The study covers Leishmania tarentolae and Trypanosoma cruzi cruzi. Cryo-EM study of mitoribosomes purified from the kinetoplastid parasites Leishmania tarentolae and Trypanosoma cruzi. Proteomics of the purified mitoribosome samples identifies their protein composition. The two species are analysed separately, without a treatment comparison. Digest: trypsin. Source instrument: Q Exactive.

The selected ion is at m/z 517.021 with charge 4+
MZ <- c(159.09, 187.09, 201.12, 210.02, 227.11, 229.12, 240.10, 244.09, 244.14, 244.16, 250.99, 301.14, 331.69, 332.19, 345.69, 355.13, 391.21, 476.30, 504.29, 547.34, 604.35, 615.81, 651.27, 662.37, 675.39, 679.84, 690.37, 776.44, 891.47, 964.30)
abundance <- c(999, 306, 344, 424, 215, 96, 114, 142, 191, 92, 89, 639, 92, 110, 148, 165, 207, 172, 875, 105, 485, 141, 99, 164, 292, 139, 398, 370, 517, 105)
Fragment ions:
* 244.16 = y2
* 547.34 = y4
* 604.35 = y5
* 675.39 = y6
* 776.44 = y7
* 891.47 = y8
* 244.14 = b2
* 391.21 = b3
* 504.29 = b4
* 690.37 = b5
* 345.69 = b5(2+)
* 615.81 = y11-NH3(2+)
* 679.84 = y12-NH3(2+)
* 227.11 = b2-NH3
* 476.30 = a4
* 662.37 = a5
* 201.12 = int DI-CO
* 229.12 = int DI
* 244.09 = int QD
* 159.09 = immonium W
Suggested sequence: SRFLWQQDIDTAGFRPK (0.99)
Molecular formula: C94H141N27O26
Calculated monoisotopic mass: 2064.0541 Da
Matched intensity: 74%
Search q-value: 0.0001
Precursor neutral mass: 2064.055 Da